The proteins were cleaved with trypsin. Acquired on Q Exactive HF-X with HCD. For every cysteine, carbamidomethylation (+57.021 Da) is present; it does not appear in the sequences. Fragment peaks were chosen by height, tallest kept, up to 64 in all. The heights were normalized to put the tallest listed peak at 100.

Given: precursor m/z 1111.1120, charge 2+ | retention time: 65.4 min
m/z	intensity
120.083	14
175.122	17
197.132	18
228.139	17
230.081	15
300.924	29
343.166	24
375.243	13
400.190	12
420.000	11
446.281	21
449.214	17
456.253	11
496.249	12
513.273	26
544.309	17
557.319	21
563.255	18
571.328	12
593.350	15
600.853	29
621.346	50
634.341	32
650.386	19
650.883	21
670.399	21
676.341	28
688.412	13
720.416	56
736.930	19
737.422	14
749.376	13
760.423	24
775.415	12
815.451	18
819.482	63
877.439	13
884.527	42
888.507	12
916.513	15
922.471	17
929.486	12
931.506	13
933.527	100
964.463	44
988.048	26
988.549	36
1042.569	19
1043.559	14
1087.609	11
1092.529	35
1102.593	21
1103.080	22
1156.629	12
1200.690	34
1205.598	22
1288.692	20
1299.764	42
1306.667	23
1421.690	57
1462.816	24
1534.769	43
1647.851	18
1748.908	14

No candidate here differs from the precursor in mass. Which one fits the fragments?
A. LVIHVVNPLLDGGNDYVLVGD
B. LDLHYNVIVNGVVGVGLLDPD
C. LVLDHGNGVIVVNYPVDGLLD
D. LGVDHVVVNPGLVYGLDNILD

Chosen: D (LGVDHVVVNPGLVYGLDNILD). Counting the matched b and y ions gives 0 for A, 0 for B, 2 for C and 14 for D.

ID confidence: firm, 99%
Fragment matches: 343.17 = internal-LDN | 400.19 = internal-GLDN | 456.25 = y4-H2O+ | 544.31 = b11++ | 593.35 = a6+ | 600.85 = b12++ | 621.35 = b6+ | 650.39 = b13++ | 650.88 = b13++ isotope | 720.42 = b7+ | 760.42 = b15++ | 819.48 = b8+ | 916.51 = b9-NH3+ | 922.47 = y8+ | 931.51 = b18++ | 933.53 = b9+ | 988.05 = b19++ | 988.55 = b19++ isotope | 1087.61 = b11+ | 1102.59 = p-NH3++ | 1200.69 = b12+ | 1288.69 = y12+ | 1299.76 = b13+ | 1462.82 = b14+